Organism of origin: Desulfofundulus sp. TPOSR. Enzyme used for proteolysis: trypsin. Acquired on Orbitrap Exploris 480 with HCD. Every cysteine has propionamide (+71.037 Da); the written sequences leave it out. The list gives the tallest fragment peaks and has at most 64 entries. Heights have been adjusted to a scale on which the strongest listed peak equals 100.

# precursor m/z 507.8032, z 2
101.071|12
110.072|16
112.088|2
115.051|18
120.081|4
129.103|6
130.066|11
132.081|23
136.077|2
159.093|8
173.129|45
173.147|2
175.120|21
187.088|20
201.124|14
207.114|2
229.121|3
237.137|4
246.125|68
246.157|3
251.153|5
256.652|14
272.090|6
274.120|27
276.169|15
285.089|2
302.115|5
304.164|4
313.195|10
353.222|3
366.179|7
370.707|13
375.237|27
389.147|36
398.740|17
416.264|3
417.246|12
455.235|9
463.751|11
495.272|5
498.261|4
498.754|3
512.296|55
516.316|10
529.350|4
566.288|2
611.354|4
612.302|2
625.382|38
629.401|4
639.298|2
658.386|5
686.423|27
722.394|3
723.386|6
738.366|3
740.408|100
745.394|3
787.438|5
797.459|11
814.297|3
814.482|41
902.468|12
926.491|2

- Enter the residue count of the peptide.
  9 amino acid residues.

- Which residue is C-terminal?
  R = arginine.

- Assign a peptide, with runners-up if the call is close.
  TVQGLVIER (99%)

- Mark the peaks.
  173.13 = a2+ | 814.48 = y7+ | 686.42 = y6+ | 175.12 = y1+ | 398.74 = y7-H2O++ | 201.12 = b2+ | 101.07 = immonium Q | 417.25 = y3+ | 797.46 = y7-NH3+ | 516.32 = y4+ | 629.40 = y5+ | 304.16 = y2+ | 112.09 = immonium R-NH3
Apparently also in the isolation window: SWDLHVTR, 2+, precursor 507.27. Ions: 274.12 = b2+ | 276.17 = y2+ | 375.24 = y3+ | 389.15 = b3+ | 512.30 = y4+ | 625.38 = y5+ | 740.41 = y6+ | 926.49 = y7+